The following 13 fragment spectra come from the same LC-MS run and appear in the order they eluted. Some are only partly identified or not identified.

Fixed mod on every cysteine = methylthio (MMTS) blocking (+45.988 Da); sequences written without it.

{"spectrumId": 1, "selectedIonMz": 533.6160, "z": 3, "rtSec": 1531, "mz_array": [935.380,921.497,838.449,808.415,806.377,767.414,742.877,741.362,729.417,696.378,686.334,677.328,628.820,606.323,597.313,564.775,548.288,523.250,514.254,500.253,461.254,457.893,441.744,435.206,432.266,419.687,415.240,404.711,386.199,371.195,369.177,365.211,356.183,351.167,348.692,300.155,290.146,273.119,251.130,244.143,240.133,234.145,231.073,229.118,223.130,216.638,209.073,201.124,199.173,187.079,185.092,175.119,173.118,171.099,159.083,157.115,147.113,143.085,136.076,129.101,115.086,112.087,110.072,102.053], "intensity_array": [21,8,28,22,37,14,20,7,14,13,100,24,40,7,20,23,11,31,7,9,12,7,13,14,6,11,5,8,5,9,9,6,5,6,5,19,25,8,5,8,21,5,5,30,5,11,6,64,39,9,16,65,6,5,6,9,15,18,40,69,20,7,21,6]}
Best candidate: LIDKEEVSHDTRR with an M+1 precursor 99%
Bond coverage: 8 of 12 | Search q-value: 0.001 | Order not shown by the fragments: E6-V7, S8-D10, T11-R12
Assigned peaks: imm. H (110.07); imm. R-NH3 (112.09); y1 (175.12); y3++ (216.64); b6-NH3++ (356.18); y6++ (386.20); y3-NH3 (415.24); y3 (432.27); y11+++ (457.89); y8++ (500.25); y9++ (564.78); y10++ (628.82); y11-H2O++ (677.33); y11++ (686.33); y12++ (742.88)

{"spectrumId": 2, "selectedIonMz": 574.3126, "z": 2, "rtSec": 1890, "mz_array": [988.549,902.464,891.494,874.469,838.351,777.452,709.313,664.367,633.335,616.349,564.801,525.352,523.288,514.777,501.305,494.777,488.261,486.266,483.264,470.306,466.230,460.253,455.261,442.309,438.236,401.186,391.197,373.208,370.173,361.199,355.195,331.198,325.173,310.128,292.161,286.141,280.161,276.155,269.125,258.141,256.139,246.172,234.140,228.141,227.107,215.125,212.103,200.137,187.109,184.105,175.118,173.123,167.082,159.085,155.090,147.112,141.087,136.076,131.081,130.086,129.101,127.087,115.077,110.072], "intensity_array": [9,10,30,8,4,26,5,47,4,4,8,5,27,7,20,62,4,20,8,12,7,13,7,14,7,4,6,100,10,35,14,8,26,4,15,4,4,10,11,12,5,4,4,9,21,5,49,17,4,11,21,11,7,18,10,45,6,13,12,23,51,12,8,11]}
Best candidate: TGPNIYKPEK with an M+1 precursor 99%
Bond coverage: 9 of 9 | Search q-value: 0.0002 | Order not shown by the fragments: none
Assigned peaks: y1-H2O (129.10); y1-NH3 (130.09); a2 (131.08); imm. Y (136.08); y1 (147.11); int(PN) (212.10); int(GPN) (269.13); y2 (276.16); y3-H2O (355.20); b4 (370.17); y3 (373.21); int(NIY) (391.20); b5-NH3 (466.23); y8-NH3++ (486.27); y8++ (494.78); y4 (501.31); y9-NH3++ (514.78); y9++ (523.29); int(PNIYK) (616.35); y5 (664.37); y6 (777.45); y7-NH3 (874.47); y7 (891.49); y8 (988.55)

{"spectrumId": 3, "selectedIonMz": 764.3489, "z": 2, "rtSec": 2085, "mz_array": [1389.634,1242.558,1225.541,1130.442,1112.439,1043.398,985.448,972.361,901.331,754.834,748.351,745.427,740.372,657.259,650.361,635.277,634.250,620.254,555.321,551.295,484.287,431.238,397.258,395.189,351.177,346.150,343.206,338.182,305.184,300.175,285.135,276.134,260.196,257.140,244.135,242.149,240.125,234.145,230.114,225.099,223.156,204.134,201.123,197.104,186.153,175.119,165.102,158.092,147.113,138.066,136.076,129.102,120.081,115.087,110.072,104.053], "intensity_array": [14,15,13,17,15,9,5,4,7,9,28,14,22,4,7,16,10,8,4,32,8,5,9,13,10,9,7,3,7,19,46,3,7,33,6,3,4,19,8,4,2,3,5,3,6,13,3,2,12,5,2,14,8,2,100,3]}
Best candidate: HFQEDEDAASHLK with an M+1 precursor 99%
Bond coverage: 10 of 12 | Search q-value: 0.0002 | Order not shown by the fragments: Q3-E4, E6-D7
Assigned peaks: imm. H (110.07); imm. F (120.08); y1-H2O (129.10); y1 (147.11); int(SH-CO) (197.10); int(SH) (225.10); int(AAS) (230.11); a2 (257.14); y2 (260.20); int(FQ) (276.13); b2 (285.14); int(SHL) (338.18); b3-H2O (395.19); y3 (397.26); y4 (484.29); y5 (555.32); b11++ (634.25); b5 (657.26); prec-H2O++ (754.83); b7 (901.33); b8 (972.36); y9 (985.45); b9 (1043.40); b10-H2O (1112.44); b10 (1130.44); y11-NH3 (1225.54); y11 (1242.56); y12 (1389.63)

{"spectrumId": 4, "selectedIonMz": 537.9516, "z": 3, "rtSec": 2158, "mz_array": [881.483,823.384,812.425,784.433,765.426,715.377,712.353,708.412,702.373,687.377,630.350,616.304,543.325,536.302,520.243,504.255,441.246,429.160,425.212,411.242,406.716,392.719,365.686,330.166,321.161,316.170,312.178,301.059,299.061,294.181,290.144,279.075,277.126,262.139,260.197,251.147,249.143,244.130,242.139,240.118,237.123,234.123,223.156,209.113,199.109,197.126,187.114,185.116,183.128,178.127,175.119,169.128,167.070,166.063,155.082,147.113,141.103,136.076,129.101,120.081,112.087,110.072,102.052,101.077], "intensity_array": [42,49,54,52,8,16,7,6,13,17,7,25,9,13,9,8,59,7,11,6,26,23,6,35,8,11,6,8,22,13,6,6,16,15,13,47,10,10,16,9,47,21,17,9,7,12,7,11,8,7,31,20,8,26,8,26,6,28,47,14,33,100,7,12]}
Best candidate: HTVSPHAPPGSPSLAR with an M+1 precursor 99%
Bond coverage: 8 of 15 | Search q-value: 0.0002 | Order not shown by the fragments: H1-S4, P5-H6, P12-A15
Assigned peaks: imm. H (110.07); imm. R-NH3 (112.09); y1 (175.12); b6-H2O++ (321.16); b6++ (330.17); b7++ (365.69); y8++ (392.72); b4 (425.21); y9++ (441.25); b5-H2O (504.26); y5 (543.33); y6 (630.35); y7 (687.38); b7-H2O (712.35); y8 (784.43); y9 (881.48)

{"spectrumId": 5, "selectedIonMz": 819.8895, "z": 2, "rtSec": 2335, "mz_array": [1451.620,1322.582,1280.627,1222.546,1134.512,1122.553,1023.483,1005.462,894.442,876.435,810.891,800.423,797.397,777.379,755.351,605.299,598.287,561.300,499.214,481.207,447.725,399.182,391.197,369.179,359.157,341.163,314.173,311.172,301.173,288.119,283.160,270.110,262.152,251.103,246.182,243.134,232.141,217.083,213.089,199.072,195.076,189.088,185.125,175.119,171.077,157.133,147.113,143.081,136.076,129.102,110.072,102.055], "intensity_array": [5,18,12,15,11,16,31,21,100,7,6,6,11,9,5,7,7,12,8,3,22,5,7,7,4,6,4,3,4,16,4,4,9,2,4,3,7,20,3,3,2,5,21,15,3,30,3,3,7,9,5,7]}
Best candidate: SEAAGTVEPPGGAGPGER 90%
Precursor mass error: -0.0 ppm | Bond coverage: 8 of 17 | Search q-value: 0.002 | Order not shown by the fragments: S1-E2, G5-T6, P10-E17
Assigned peaks: imm. E (102.06); int(AA) (143.08); y1 (175.12); a2 (189.09); b2-H2O (199.07); b2 (217.08); b3-H2O (270.11); b3 (288.12); b4 (359.16); y10++ (447.73); b6-H2O (499.21); b7-H2O (598.29); y9 (797.40); prec-H2O++ (810.89); y10-H2O (876.44); y10 (894.44); y11 (1023.48); y12 (1122.55); y14 (1280.63)

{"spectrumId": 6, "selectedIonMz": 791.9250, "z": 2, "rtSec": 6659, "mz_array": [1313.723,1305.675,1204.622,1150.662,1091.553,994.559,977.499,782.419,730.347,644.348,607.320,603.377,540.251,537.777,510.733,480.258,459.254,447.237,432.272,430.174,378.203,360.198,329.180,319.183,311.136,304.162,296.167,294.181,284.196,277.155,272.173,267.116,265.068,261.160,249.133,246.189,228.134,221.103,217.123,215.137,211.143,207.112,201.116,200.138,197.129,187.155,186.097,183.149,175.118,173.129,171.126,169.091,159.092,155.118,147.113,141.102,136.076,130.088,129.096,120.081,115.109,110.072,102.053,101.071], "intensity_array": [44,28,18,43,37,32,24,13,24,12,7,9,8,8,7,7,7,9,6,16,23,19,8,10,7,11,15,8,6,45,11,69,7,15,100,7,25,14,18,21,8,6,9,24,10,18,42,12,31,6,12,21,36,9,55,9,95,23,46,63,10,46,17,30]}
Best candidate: YLTLNTDASEILTK with an M+1 precursor 80%
Assigned peaks: imm. E (102.05); y1-NH3 (130.09); imm. Y (136.08); y1 (147.11); b2 (277.16); int(TLN) (329.18); b3-H2O (360.20); b3 (378.20); y9-H2O++ (480.26); y10-NH3++ (537.78); y5 (603.38); y12-H2O++ (644.35); prec-H2O++ (782.42); y9 (977.50); y10 (1091.55); y11 (1204.62); y12 (1305.68)

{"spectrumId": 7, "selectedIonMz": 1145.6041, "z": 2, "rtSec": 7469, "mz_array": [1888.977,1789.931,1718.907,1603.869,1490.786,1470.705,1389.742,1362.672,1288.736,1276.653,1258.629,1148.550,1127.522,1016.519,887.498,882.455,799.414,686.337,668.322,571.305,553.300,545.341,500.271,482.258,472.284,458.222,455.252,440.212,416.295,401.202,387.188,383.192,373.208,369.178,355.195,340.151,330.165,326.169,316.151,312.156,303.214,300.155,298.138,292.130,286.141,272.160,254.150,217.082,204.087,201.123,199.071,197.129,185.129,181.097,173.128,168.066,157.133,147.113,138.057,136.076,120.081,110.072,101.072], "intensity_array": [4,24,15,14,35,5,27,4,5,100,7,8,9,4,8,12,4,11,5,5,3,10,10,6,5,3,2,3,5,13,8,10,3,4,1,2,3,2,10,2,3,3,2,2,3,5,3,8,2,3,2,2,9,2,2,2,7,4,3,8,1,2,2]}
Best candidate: AISEVADLTLPYENLDEIRK with an M+1 precursor 99%
Bond coverage: 14 of 19 | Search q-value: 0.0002 | Order not shown by the fragments: A1-I2, P11-E13, N14-D16
Assigned peaks: imm. Y (136.08); y1 (147.11); a2 (157.13); int(IS-CO) (173.13); b2 (185.13); int(SE-H2O) (199.07); int(IS) (201.12); int(SE) (217.08); b3-H2O (254.15); b3 (272.16); int(VAD) (286.14); int(SEV-H2O) (298.14); int(EVA) (300.16); y2 (303.21); int(ISE-H2O) (312.16); int(SEV) (316.15); int(ISE) (330.17); a4 (373.21); b4-H2O (383.19); int(SEVA) (387.19); b4 (401.20); y3 (416.30); b5-H2O (482.26); b5 (500.27); y4 (545.34); b6-H2O (553.30); b6 (571.31); b7-H2O (668.32); b7 (686.34); b8 (799.41); b9-H2O (882.46); y7 (887.50); y10-H2O (1258.63); y10 (1276.65); y11 (1389.74); y12 (1490.79); y13 (1603.87); y14 (1718.91); y15 (1789.93); y16 (1888.98)

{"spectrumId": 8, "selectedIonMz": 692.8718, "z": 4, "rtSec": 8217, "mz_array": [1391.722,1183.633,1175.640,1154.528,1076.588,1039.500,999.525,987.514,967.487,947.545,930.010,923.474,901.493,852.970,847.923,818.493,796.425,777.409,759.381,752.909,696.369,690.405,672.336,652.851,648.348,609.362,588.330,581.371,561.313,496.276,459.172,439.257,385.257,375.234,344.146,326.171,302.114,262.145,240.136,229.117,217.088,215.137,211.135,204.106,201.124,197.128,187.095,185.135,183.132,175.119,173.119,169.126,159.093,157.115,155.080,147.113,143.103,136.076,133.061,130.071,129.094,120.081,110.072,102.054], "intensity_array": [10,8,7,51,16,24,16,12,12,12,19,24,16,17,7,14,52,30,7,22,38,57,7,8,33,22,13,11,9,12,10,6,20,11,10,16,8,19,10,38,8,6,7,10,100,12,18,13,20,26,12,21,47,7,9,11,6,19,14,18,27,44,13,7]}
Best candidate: PVELGLWDGPLSLSEVEQ(deam)KPAHPLR 99%
Precursor mass error: +1.3 ppm | Bond coverage: 20 of 24 | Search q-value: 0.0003 | Order not shown by the fragments: P1-V2, P20-H22, P23-L24
Assigned peaks: imm. E (102.05); imm. H (110.07); int(GP) (155.08); imm. W (159.09); y1 (175.12); b2 (197.13); int(LS) (201.12); int(VE) (229.12); int(WD) (302.11); b3 (326.17); y3 (385.26); b4 (439.26); b5 (496.28); y10++ (588.33); b6 (609.36); y11++ (652.85); y6 (690.41); y12++ (696.37); y13++ (752.91); y21+++ (777.41); y14++ (796.43); y7 (818.49); y15++ (852.97); y16++ (901.49); y17++ (930.01); y8 (947.55); b9 (967.49); y18++ (987.51); y9 (1076.59); y10 (1175.64); y12 (1391.72)

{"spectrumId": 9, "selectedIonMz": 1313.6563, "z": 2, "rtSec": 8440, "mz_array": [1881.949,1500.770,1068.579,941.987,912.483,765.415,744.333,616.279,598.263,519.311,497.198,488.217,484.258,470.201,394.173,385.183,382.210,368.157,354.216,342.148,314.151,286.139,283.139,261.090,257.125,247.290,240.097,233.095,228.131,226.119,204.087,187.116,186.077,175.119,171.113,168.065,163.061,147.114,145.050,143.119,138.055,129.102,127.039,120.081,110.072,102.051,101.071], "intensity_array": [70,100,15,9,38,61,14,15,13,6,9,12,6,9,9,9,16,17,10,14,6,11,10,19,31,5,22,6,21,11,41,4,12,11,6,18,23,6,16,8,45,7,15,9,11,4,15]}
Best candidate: EMVQQQPGAGVPTSFGVFPSSSFLK with an M+1 precursor 90%
Bond coverage: 9 of 24 | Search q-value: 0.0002 | Order not shown by the fragments: E1-M2, V3-Q4, P7-V11, P12-F15, G16-V17, P19-L24
Assigned peaks: imm. Q (101.07); imm. F (120.08); y1-H2O (129.10); y1 (147.11); int(QP) (226.12); a2 (233.10); int(QQ) (257.13); b2 (261.09); int(QPG) (283.14); int(PTS) (286.14); b3-H2O (342.15); int(PGAGV) (382.21); int(QQQ) (385.18); b4-H2O (470.20); b4 (488.22); b5-H2O (598.26); b5 (616.28); b6 (744.33); y7 (765.42); y8 (912.48); y10 (1068.58); y14 (1500.77); y19 (1881.95)

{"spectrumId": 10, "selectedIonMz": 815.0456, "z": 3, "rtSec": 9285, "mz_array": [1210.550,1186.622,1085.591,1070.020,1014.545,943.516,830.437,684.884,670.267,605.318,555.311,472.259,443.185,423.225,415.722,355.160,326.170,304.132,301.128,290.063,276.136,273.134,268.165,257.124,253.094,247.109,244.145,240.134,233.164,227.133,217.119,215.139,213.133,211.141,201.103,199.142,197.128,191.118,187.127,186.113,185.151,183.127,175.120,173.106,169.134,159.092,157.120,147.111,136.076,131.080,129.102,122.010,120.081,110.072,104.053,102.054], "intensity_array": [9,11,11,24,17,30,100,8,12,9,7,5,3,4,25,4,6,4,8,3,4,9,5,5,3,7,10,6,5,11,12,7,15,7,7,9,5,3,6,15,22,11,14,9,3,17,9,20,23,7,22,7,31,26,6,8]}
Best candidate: ASCSDNAFTEALTAALPQESLTR with an M+1 precursor 70% / ASCSDN(deam)AFTEALTAALPQESLTR 20%
A deamidated peptide is hard to tell from a heavier isotope of the unmodified one.
Assigned peaks, taking the likeliest candidate: imm. E (102.05); imm. F (120.08); a2 (131.08); y1 (175.12); b3-H2O (290.06); int(PQE) (355.16); y7++ (415.72); y8++ (472.26); y5 (605.32); y7 (830.44); y8 (943.52); y9 (1014.55); y10 (1085.59); y11 (1186.62)

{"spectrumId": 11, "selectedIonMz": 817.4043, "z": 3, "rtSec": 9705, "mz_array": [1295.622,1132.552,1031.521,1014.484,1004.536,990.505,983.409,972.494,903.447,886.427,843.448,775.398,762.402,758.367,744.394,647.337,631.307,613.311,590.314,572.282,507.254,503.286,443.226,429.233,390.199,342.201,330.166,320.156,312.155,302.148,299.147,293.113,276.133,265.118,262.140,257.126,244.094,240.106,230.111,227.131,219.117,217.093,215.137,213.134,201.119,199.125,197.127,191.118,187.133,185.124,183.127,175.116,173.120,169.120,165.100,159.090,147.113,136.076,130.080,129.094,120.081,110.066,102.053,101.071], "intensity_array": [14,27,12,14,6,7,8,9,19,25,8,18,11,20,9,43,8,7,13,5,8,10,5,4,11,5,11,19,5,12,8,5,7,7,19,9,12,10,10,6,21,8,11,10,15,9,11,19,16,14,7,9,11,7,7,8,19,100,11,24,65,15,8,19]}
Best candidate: FATLSELVEYYTQQQGSLQDK with an M+2 precursor 99%
Bond coverage: 15 of 20 | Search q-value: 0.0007 | Order not shown by the fragments: F1-A2, L4-L7, V8-E9
Assigned peaks: imm. Q (101.07); imm. F (120.08); imm. Y (136.08); y1 (147.11); a2 (191.12); int(TL-H2O) (197.13); int(TL) (215.14); b2 (219.12); int(QD) (244.09); int(QQ) (257.13); y2 (262.14); int(YT) (265.12); int(EY) (293.11); b3-H2O (302.15); int(LSE-H2O) (312.16); b3 (320.16); int(LSE) (330.17); int(ELV) (342.20); y3 (390.20); int(SELV) (429.23); y8-H2O++ (443.23); y4 (503.29); y9-H2O++ (507.25); y5 (590.31); b6-H2O (631.31); y6 (647.34); b7-H2O (744.39); y7-NH3 (758.37); b7 (762.40); y7 (775.40); b8-H2O (843.45); y8-NH3 (886.43); y8 (903.45); b9-H2O (972.49); b9 (990.51); y9-NH3 (1014.48); y9 (1031.52); y10 (1132.55); y11 (1295.62)

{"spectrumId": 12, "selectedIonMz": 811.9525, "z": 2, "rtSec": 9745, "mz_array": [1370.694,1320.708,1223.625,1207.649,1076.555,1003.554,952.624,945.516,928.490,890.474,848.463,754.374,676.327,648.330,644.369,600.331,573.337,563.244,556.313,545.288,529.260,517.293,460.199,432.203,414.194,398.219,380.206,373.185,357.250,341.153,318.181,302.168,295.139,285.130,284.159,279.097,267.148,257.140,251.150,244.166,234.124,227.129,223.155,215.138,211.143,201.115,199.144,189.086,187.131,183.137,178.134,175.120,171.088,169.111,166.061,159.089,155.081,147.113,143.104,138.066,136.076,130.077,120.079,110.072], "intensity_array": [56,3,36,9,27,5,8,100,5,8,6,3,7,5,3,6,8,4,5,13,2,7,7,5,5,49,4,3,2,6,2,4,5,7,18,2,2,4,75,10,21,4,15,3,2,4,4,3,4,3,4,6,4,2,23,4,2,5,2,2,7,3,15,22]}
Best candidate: STILGFISNFGQIPK with an M+1 precursor 70%
Assigned peaks: imm. F (120.08); y1 (147.11); b2 (189.09); y2 (244.17); b3-H2O (284.16); b3 (302.17); y3 (357.25); y8 (890.47); y9 (1003.55); y11 (1207.65)

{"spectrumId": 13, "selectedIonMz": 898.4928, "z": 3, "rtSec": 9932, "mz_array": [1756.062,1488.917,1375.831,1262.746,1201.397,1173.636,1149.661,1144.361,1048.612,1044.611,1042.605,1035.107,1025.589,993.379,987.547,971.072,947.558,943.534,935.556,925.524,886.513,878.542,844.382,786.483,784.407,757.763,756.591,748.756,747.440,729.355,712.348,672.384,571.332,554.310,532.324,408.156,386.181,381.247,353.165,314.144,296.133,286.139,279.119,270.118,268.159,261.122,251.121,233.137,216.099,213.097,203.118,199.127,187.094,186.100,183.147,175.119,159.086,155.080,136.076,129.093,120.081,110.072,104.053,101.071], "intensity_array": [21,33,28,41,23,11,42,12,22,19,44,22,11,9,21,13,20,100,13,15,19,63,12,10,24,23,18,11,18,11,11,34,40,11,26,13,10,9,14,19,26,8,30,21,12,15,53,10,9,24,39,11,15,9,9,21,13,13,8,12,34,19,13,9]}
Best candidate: FMESQGAANPGILILTTSLSKPFLR with an M+2 precursor 99%
Bond coverage: 15 of 24 | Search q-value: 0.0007 | Order not shown by the fragments: F1-M2, S4-Q5, G6-A7, P10-I12, S18-L19, S20-K21, P22-L24
Assigned peaks: imm. Q (101.07); imm. M (104.05); imm. F (120.08); y1 (175.12); a2 (251.12); b2 (279.12); int(GAAN) (314.14); int(PGIL) (381.25); b3 (408.16); y4 (532.32); y6 (747.44); y16++ (878.54); y17++ (935.56); y8 (947.56); y18++ (971.07); y20++ (1035.11); y9 (1048.61); y10 (1149.66); y11 (1262.75); y12 (1375.83); y13 (1488.92); y16 (1756.06)

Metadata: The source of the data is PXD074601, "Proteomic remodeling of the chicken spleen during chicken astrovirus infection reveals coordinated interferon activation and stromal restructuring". Biological source: Gallus gallus. Sample details: strain: specific-pathogen-free White Leghorn; material: spleen; time: 4 days post-infection. Proteins were proteolysed with trypsin. Acquisition instrument: Q Exactive.